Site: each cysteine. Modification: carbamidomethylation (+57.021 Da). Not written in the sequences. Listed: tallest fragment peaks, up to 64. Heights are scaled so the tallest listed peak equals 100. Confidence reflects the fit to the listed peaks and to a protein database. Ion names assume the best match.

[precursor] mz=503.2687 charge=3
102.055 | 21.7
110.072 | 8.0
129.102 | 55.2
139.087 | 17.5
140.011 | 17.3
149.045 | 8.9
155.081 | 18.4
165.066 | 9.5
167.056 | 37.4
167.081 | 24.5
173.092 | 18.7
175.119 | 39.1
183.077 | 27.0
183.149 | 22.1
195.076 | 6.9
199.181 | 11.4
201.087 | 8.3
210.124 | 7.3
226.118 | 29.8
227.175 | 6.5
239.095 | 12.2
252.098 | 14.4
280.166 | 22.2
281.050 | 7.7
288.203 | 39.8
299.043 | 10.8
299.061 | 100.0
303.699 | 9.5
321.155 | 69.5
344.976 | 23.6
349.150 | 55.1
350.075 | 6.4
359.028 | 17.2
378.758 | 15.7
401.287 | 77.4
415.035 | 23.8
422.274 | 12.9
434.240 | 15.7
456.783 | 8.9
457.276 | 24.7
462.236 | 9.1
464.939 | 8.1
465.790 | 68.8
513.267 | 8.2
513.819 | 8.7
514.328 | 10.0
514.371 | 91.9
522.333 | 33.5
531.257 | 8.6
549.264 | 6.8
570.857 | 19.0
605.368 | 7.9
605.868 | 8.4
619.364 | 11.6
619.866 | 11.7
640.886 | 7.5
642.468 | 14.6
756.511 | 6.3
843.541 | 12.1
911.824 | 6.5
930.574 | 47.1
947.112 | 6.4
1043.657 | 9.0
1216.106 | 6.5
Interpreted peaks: y1 +R = 175.12; y2 +L = 288.20; y3 +I = 401.29; y4 +L = 514.37; y5 +K = 642.47; y6 +N = 756.51; y6++ = 378.76; y7 +S = 843.54; y7++ = 422.27; y8 +S = 930.57; y8++ = 465.79; y9 +L = 1043.66; y9++ = 522.33; y10++ +P = 570.86; b2 +EA = 201.09; y8-H2O++ = 456.78; y8-NH3++ = 457.28; y9-NH3++ = 513.82; y11-H3PO4++ = 605.37; y12-H3PO4++ = 640.89; b2-H2O = 183.08; b3-H2O = 350.08; a1 = 102.06; a2 = 173.09; LI-CO internal = 199.18; LI internal = 227.18; y9-NH3++ M+1 = 514.33; y11-H3PO4++ M+1 = 605.87
Interpretation: EAS[+79.9663]PLSSNKLILR - 0.99
Mods: phosphorylation on S3
Error: +2.4 ppm
From protein: Zinc finger protein 711 (ZNF711, Q9Y462)
Organism: Homo sapiens

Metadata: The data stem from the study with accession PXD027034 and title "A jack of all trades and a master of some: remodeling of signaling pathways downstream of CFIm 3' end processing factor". The biological source of the sample is Homo sapiens. Sample details: material: cultured cells (cell line). Instrument used: Q Exactive HF.